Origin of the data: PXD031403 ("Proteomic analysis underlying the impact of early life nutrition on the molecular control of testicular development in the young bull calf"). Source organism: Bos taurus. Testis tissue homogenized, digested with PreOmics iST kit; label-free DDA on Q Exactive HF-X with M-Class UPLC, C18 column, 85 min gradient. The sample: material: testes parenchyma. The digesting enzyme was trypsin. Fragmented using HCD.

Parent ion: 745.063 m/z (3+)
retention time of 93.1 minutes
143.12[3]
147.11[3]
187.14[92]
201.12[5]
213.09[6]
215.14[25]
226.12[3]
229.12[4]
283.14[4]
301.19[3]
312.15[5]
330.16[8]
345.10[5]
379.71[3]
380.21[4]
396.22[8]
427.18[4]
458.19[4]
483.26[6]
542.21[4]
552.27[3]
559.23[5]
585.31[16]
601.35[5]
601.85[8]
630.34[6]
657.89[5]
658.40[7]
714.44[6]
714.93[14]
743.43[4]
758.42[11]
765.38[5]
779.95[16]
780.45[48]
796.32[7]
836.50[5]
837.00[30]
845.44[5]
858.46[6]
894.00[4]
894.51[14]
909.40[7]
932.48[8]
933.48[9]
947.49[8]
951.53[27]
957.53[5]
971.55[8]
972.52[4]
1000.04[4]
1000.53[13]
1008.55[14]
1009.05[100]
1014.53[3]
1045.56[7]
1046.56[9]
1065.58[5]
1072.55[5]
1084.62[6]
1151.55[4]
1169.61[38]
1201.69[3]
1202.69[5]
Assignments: 147.11 = y1 +K, 301.19 = y3 +GP, 630.34 = y6 +SLE, 743.43 = y7 +L, 858.46 = y8 +D, 957.53 = y9 +V, 1072.55 = y10 +D, 1169.61 = y11 +P, 585.31 = y11(2+), 283.14 = b3 +GPQ, 396.22 = b4 +I, 483.26 = b5 +S, 765.38 = b8 +GPQ, 947.49 = b10-H2O, 1046.56 = b11-H2O
Peptide: GPQISGPQISVPDVDLSLEGPK
Estimated confidence: high
Calculated mass: 2232.1638 Da | Matched intensity: 17% | Bond coverage: 12 of 21 | Protein: AHNAK nucleoprotein (AHNAK, A0A3Q1NE82) | Organism: Bos taurus